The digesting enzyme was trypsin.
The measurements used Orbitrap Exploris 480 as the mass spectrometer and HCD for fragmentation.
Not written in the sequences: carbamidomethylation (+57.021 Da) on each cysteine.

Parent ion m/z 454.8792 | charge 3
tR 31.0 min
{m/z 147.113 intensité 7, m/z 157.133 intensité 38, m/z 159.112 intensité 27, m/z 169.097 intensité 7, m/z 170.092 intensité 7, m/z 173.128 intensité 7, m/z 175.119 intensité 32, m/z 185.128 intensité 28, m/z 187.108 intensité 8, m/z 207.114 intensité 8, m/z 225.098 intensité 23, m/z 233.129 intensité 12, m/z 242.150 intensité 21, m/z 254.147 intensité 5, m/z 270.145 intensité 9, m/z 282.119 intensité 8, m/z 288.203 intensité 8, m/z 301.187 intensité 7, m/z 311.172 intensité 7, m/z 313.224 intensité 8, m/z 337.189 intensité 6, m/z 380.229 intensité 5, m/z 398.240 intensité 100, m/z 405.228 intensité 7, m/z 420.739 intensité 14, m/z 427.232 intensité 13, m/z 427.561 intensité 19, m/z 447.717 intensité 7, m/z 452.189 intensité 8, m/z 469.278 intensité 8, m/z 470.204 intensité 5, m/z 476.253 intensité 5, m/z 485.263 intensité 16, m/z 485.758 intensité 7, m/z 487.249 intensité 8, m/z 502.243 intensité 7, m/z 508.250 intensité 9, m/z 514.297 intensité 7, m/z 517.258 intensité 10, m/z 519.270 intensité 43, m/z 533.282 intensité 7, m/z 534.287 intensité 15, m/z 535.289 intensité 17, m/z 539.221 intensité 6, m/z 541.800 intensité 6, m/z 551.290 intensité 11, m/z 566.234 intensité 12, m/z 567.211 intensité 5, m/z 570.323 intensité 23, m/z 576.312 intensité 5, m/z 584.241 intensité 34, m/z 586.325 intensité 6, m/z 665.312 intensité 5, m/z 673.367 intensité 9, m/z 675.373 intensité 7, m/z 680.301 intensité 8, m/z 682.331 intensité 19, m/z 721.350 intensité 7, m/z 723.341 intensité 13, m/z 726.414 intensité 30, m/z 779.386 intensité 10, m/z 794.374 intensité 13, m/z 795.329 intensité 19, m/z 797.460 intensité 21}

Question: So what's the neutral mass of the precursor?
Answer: 1361.616 Da, found by subtracting 1.00728 from the m/z and multiplying the difference by 3.

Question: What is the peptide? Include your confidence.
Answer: SHGSTNPYNMVR (0.99)

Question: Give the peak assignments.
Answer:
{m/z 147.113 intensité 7 ?, m/z 157.133 intensité 38 ?, m/z 159.112 intensité 27 ?, m/z 169.097 intensité 7 ?, m/z 170.092 intensité 7 ?, m/z 173.128 intensité 7 ?, m/z 175.119 intensité 32 y(1)+, m/z 185.128 intensité 28 ?, m/z 187.108 intensité 8 ?, m/z 207.114 intensité 8 ?, m/z 225.098 intensité 23 b(2)+, m/z 233.129 intensité 12 ?, m/z 242.150 intensité 21 ?, m/z 254.147 intensité 5 ?, m/z 270.145 intensité 9 ?, m/z 282.119 intensité 8 b(3)+, m/z 288.203 intensité 8 ?, m/z 301.187 intensité 7 ?, m/z 311.172 intensité 7 ?, m/z 313.224 intensité 8 ?, m/z 337.189 intensité 6 ?, m/z 380.229 intensité 5 ?, m/z 398.240 intensité 100 ?, m/z 405.228 intensité 7 y(3)+, m/z 420.739 intensité 14 ?, m/z 427.232 intensité 13 ?, m/z 427.561 intensité 19 ?, m/z 447.717 intensité 7 ?, m/z 452.189 intensité 8 b(5)-H2O+, m/z 469.278 intensité 8 ?, m/z 470.204 intensité 5 ?, m/z 476.253 intensité 5 ?, m/z 485.263 intensité 16 ?, m/z 485.758 intensité 7 ?, m/z 487.249 intensité 8 ?, m/z 502.243 intensité 7 y(4)-NH3+, m/z 508.250 intensité 9 ?, m/z 514.297 intensité 7 ?, m/z 517.258 intensité 10 ?, m/z 519.270 intensité 43 y(4)+, m/z 533.282 intensité 7 ?, m/z 534.287 intensité 15 ?, m/z 535.289 intensité 17 ?, m/z 539.221 intensité 6 ?, m/z 541.800 intensité 6 ?, m/z 551.290 intensité 11 ?, m/z 566.234 intensité 12 b(6)-H2O+, m/z 567.211 intensité 5 b(6)-NH3+, m/z 570.323 intensité 23 ?, m/z 576.312 intensité 5 ?, m/z 584.241 intensité 34 b(6)+, m/z 586.325 intensité 6 ?, m/z 665.312 intensité 5 y(5)-NH3+, m/z 673.367 intensité 9 ?, m/z 675.373 intensité 7 ?, m/z 680.301 intensité 8 ?, m/z 682.331 intensité 19 y(5)+, m/z 721.350 intensité 7 ?, m/z 723.341 intensité 13 ?, m/z 726.414 intensité 30 ?, m/z 779.386 intensité 10 y(6)+, m/z 794.374 intensité 13 ?, m/z 795.329 intensité 19 ?, m/z 797.460 intensité 21 ?}

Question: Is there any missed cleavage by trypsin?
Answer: Count: 0.

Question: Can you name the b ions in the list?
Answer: b2, b3 and b6.